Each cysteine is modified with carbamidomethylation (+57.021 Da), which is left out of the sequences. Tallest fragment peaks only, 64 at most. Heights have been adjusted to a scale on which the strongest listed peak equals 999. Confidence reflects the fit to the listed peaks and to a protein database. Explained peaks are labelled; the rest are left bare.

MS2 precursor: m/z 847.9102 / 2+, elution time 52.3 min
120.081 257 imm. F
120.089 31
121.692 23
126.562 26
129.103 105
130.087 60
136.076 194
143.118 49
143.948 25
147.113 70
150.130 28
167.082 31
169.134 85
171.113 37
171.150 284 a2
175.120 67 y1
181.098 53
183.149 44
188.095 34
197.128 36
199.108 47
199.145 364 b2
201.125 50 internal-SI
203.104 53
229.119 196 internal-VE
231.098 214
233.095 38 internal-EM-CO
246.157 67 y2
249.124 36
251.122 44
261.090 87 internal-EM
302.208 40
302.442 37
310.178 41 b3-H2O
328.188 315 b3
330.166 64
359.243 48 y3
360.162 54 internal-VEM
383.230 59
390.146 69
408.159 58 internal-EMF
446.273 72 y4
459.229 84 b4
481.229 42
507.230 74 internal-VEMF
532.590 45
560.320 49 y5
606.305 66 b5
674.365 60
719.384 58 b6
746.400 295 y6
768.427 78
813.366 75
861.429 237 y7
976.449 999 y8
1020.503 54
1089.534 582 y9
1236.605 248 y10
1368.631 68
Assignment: VVEMFLN[+0.9840]DWNSIAR
Reliability: highly likely, 90%
Monoisotopic mass: 1693.8134 Da
Backbone bonds with an ion: 12 of 13
Protein match: Mediator of RNA polymerase II transcription subunit 14 (MED14, O60244)

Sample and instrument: Sampled organism(s): Homo sapiens. enzyme=trypsin. Fragmented using HCD.